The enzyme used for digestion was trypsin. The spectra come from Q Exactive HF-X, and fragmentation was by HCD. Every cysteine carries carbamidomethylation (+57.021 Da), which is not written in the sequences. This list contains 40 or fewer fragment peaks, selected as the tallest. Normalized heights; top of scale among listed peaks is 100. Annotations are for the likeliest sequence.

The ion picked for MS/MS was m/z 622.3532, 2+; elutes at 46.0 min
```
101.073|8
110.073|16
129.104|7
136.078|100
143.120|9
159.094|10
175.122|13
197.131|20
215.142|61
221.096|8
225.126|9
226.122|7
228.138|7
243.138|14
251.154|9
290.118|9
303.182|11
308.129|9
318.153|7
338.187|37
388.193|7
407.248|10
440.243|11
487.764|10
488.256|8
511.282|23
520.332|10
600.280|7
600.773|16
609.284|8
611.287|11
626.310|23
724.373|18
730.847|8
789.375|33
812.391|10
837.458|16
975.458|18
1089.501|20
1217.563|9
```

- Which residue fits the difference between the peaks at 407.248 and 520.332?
  Gap 113.084: leucine or isoleucine (L/I), residue mass 113.084.

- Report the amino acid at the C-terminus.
  Residue: arginine (R).

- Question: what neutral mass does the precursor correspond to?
  Using (m/z − 1.00728) × 2, the mass is 1242.692 Da.

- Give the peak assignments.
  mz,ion
110.073,H immonium
129.104,a2
136.078,Y immonium
175.122,y1
338.187,y2
407.248,b4
487.764,y8^2
520.332,b5
611.287,y5
724.373,y6
837.458,y7

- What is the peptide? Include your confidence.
  GVLHLIGTDYR
ID confidence: 99%
Probable co-eluting peptide: ELYGSVQNWYDAHQR/3 at m/z 622.63, with b2 243.138, y2 303.182, y3 440.243, y4 511.282, y5 626.310, y6 789.375, y7 975.458, y8 1089.501, y9 1217.563